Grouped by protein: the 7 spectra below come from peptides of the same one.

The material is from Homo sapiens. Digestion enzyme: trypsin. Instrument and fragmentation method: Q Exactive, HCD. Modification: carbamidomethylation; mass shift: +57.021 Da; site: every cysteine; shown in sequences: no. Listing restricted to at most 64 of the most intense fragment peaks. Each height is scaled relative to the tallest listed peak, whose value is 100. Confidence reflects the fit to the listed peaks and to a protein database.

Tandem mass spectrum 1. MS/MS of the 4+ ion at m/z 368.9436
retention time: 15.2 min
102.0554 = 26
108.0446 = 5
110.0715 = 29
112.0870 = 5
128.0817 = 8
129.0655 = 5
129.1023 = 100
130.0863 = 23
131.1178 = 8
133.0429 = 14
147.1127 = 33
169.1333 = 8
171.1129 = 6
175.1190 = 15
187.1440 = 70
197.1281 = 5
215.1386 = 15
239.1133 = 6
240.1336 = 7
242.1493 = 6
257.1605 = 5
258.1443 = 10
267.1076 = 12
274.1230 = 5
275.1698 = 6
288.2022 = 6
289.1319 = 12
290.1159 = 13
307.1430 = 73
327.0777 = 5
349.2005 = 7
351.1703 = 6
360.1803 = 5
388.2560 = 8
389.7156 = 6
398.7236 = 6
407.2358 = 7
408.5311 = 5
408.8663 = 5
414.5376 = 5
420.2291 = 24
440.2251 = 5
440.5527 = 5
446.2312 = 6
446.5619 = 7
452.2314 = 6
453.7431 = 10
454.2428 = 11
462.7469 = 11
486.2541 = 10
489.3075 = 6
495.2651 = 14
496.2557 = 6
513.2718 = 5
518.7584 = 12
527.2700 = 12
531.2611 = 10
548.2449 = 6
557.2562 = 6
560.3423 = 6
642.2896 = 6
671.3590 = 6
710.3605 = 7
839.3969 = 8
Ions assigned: {"129.1023": "y1-18", "307.1430": "y2", "187.1440": "a2", "147.1127": "y1", "110.0715": "imm. H", "102.0554": "imm. E", "420.2291": "y3", "130.0863": "y1-17", "215.1386": "b2", "133.0429": "imm. C(cam)", "495.2651": "internal KQTH", "290.1159": "y2-17", "527.2700": "b9^2", "289.1319": "y2-18", "518.7584": "b9-17^2", "454.2428": "b8-18^2 iso1", "462.7469": "b8^2", "453.7431": "b8-18^2", "531.2611": "y4-18", "389.7156": "b7-18^2", "557.2562": "y9-17^2", "239.1133": "internal TH", "257.1605": "internal KQ", "197.1281": "b2-18", "274.1230": "internal LC"}
Best candidate: TIKQTHSQELCK
Assignment confidence: 99%

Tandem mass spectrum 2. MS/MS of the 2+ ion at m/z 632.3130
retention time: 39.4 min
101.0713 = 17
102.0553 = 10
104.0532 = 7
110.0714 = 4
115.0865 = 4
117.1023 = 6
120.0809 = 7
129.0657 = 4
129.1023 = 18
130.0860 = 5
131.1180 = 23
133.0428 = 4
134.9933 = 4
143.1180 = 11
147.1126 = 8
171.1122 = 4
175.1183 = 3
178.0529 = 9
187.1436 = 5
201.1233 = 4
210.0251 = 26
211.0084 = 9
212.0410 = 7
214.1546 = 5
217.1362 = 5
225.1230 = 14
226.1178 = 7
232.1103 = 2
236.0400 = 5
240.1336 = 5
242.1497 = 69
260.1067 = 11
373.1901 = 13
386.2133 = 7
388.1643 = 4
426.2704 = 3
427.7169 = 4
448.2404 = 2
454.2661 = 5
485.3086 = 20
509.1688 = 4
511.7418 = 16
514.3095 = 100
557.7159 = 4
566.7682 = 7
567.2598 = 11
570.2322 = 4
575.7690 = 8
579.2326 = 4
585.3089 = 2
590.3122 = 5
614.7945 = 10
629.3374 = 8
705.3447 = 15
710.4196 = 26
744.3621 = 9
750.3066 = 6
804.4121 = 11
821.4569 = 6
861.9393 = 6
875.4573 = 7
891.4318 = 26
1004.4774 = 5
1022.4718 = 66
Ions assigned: {"514.3095": "y4", "242.1497": "b2", "1022.4718": "y8", "891.4318": "y7", "129.1023": "y1-18", "101.0713": "imm. Q", "511.7418": "y8^2", "225.1230": "b2-17", "373.1901": "b3", "567.2598": "y9-17^2", "260.1067": "internal QM", "744.3621": "y6", "147.1126": "y1", "629.3374": "y5", "575.7690": "y9^2", "104.0532": "imm. M", "120.0809": "imm. F", "566.7682": "y9-18^2", "750.3066": "b6", "130.0860": "y1-17", "214.1546": "a2", "509.1688": "internal MFDD", "232.1103": "internal QM-28"}
Best candidate: LQMFDDPRNK
Assignment confidence: 99%

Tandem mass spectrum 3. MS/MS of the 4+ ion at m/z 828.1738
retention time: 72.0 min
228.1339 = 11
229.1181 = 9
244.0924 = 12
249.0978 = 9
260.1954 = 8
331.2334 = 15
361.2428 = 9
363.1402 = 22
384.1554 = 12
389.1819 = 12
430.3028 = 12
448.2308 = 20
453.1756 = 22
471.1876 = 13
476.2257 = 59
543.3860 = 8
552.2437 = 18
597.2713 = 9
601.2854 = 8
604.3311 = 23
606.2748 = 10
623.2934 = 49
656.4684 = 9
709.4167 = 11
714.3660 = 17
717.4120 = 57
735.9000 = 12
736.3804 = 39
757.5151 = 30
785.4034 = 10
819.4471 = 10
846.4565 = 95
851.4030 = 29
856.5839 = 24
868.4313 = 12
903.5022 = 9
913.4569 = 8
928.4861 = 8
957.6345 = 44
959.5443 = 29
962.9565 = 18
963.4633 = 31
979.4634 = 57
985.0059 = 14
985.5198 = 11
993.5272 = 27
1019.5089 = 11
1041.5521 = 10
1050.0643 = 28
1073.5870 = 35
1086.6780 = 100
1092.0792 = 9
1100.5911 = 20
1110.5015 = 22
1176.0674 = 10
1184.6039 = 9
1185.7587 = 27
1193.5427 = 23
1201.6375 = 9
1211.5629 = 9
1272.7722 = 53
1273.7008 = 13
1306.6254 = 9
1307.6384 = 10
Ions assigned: {"846.4565": "y7", "476.2257": "b4", "717.4120": "y6", "979.4634": "b8", "623.2934": "b5", "736.3804": "b6", "1073.5870": "y9", "963.4633": "b16^2 iso1", "851.4030": "b7", "959.5443": "y8", "1050.0643": "y18^2", "993.5272": "y17^2", "604.3311": "y5", "1193.5427": "b10-18", "363.1402": "b3", "1110.5015": "b9", "1100.5911": "y19^2", "448.2308": "a4", "962.9565": "b16^2", "985.0059": "y17-17^2", "244.0924": "internal DQ", "1019.5089": "b17^2", "228.1339": "internal NI", "606.2748": "b10^2", "1176.0674": "b20^2", "1041.5521": "y18-17^2", "1307.6384": "b11-18 iso1", "229.1181": "internal LD", "1306.6254": "b11-18", "1184.6039": "y10-17", "1201.6375": "y10", "249.0978": "b2", "597.2713": "b10-18^2", "1211.5629": "b10", "361.2428": "y3", "1092.0792": "y19-17^2", "260.1954": "y2"}
Best candidate: [Gln->pyro-Glu]-QHNIFLDQMTIDEDKLIAQNLELNETIK
Assignment confidence: 99%
Probable second peptide in the scan: GYYSVETVTLLVALK/2 at m/z 828.47, with y3 331.2334, b3 384.1554, y4 430.3028, b4 471.1876, y5 543.3860, y6 656.4684, y7 757.5151, y8 856.5839, y9 957.6345, y10 1086.6780, y12 1272.7722

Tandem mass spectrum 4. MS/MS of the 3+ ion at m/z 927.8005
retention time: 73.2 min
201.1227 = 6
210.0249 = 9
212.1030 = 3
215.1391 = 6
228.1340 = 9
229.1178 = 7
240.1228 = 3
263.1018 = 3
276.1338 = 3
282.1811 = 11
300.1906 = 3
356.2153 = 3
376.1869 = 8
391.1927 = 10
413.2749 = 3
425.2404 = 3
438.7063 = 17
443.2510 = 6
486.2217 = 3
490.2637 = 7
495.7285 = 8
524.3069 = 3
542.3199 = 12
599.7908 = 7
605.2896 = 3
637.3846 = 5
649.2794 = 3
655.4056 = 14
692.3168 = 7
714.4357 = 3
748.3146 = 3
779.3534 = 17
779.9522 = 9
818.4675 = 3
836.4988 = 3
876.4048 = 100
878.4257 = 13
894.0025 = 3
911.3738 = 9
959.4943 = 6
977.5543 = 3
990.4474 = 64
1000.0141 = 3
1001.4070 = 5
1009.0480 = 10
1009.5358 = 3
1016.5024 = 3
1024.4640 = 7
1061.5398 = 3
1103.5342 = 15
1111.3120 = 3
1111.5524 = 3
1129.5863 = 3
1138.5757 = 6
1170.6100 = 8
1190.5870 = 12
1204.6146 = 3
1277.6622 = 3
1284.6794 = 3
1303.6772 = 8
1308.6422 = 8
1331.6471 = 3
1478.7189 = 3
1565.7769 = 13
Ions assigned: {"876.4048": "y8", "990.4474": "y9", "438.7063": "y8^2", "779.3534": "y7", "1103.5342": "y10", "655.4056": "b6", "1565.7769": "b13", "1190.5870": "b10", "542.3199": "b5", "282.1811": "b3-18", "391.1927": "y3", "228.1340": "internal LN", "1303.6772": "b11", "376.1869": "internal LFD", "495.7285": "y9^2", "229.1178": "internal DL", "490.2637": "y4", "692.3168": "y6", "201.1227": "internal SL", "443.2510": "internal SLLE", "637.3846": "b6-18", "413.2749": "b4", "1331.6471": "y12", "300.1906": "b3", "818.4675": "b7", "1061.5398": "b9", "524.3069": "b5-18", "263.1018": "internal FD", "1478.7189": "y13", "486.2217": "internal NEEL", "212.1030": "internal NP", "605.2896": "y5", "356.2153": "internal LLE"}
Best candidate: VSLLEIYNEELFDLLNPSSDVSER
Assignment confidence: 99%

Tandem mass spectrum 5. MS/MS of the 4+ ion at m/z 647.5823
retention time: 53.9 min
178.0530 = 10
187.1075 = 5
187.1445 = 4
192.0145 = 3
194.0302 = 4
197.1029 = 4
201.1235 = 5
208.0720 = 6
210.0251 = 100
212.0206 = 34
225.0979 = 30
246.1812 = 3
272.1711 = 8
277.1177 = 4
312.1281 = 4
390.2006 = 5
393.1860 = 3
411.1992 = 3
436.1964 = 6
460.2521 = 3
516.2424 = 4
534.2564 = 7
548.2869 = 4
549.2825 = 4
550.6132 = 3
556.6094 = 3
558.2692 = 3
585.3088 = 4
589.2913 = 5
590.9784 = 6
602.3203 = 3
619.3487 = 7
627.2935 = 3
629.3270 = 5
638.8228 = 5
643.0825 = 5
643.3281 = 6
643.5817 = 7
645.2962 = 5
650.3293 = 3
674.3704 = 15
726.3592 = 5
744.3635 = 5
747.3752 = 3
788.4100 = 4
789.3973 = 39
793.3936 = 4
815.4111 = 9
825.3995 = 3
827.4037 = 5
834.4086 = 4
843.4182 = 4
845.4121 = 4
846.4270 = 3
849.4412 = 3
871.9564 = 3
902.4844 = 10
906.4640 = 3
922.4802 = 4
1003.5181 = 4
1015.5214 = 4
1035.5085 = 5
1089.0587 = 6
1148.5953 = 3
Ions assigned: {"789.3973": "y7", "225.0979": "b2", "674.3704": "y6", "902.4844": "y8", "815.4111": "y14^2", "643.5817": "precursor-17^4 iso1", "1089.0587": "y19^2", "643.3281": "precursor-17^4", "744.3635": "b7", "643.0825": "precursor-18^4", "201.1235": "internal VT", "827.4037": "b8-18", "645.2962": "b6", "726.3592": "b7-18", "187.1075": "internal SV", "834.4086": "b15-18^2", "788.4100": "y21^3", "922.4802": "y16^2", "845.4121": "b8", "312.1281": "b3", "1015.5214": "y18^2", "1003.5181": "y9", "197.1029": "a2", "843.4182": "b15^2", "548.2869": "b10^2", "627.2935": "b6-18", "393.1860": "b4-18", "246.1812": "y2", "411.1992": "b4", "558.2692": "b5", "871.9564": "y15^2"}
Best candidate: SHSVFSVTIHMKETTIDGEELVK
Assignment confidence: 99%

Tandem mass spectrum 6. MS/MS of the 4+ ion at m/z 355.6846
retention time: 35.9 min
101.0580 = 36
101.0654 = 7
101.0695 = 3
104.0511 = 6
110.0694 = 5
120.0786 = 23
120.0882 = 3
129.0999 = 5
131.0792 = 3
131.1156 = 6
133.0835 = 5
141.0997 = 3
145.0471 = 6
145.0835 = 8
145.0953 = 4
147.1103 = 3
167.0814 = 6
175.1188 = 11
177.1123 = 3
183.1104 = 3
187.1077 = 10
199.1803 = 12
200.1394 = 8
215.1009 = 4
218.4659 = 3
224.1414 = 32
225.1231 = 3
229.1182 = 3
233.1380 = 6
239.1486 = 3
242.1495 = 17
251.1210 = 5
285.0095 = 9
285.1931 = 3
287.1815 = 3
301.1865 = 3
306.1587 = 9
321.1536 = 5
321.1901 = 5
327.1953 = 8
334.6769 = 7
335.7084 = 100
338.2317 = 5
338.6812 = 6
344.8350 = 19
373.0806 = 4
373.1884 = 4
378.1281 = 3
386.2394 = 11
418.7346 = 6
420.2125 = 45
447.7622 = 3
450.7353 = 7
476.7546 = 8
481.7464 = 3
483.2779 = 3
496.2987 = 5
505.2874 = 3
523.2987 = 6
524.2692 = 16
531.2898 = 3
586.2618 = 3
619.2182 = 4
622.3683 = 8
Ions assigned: {"335.7084": "y5^2", "224.1414": "y5^3", "120.0786": "imm. F", "242.1495": "b2", "524.2692": "y8^2", "175.1188": "y1", "327.1953": "y5-17^2", "450.7353": "y7^2", "104.0511": "imm. M", "496.2987": "internal PRNK", "373.1884": "b3", "287.1815": "y4^2", "225.1231": "b2-17", "378.1281": "internal FDD", "101.0695": "imm. Q"}
Best candidate: LQMFDDPRNKR
Assignment confidence: 99%

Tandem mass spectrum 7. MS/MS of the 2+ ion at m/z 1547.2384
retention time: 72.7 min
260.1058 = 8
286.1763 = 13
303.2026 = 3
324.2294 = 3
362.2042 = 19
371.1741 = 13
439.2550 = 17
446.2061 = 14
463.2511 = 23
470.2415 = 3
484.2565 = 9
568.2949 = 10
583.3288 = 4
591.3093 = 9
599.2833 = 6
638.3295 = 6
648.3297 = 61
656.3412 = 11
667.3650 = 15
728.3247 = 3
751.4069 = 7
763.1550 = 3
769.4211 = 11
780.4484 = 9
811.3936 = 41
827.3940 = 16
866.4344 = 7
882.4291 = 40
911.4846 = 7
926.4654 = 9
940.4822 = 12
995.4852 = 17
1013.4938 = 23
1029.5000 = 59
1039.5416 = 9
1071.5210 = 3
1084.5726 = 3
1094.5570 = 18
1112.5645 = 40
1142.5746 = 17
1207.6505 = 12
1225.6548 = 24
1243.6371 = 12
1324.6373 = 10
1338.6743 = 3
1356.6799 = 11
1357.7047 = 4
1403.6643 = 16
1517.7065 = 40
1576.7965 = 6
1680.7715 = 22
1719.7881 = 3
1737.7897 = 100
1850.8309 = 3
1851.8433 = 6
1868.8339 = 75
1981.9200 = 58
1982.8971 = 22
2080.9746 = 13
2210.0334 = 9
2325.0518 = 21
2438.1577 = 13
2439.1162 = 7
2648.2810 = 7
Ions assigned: {"1737.7897": "y16", "1868.8339": "y17", "648.3297": "y7", "1029.5000": "y10", "1981.9200": "y18", "811.3936": "y8", "882.4291": "y9", "1112.5645": "b10", "1517.7065": "y14", "1225.6548": "b11", "1013.4938": "b9", "463.2511": "y5", "1680.7715": "y15", "2325.0518": "y21", "362.2042": "y4", "1094.5570": "b10-18", "439.2550": "internal PILD", "995.4852": "b9-18", "1142.5746": "y11", "1403.6643": "y13", "667.3650": "internal PILDEV", "446.2061": "b4", "2438.1577": "y22", "286.1763": "b3", "371.1741": "internal CPI", "2080.9746": "y19", "1243.6371": "y12", "1207.6505": "b11-18", "769.4211": "b7", "656.3412": "b6", "1356.6799": "b12", "1324.6373": "y24^2", "568.2949": "internal PILDE", "591.3093": "y6", "2210.0334": "y20", "484.2565": "internal CPIL", "260.1058": "internal VC", "866.4344": "b8-18", "751.4069": "b7-18", "2648.2810": "y24", "1851.8433": "b16 iso1", "1576.7965": "b14", "638.3295": "b6-18", "1084.5726": "a10", "470.2415": "internal VCPI", "1850.8309": "b16", "1719.7881": "y16-18", "1338.6743": "b12-18", "324.2294": "internal PIL"}
Best candidate: SVVCPILDEVIMGYNCTIFAYGQTGTGK
Assignment confidence: 99%

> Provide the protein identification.
Kinesin-like protein KIF11 (KIF11, P52732).

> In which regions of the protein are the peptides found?
SVVCPILDEVIMGYNCTIFAYGQTGTGK (84-111), VSLLEIYNEELFDLLNPSSDVSER (158-181), LQMFDDPRNK (182-191), LQMFDDPRNKR (182-192), SHSVFSVTIHMKETTIDGEELVK (235-257), TIKQTHSQELCK (713-724), QHNIFLDQMTIDEDKLIAQNLELNETIK (876-903).

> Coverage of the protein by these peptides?
Residue count: 126 covered of 1056 total (12%).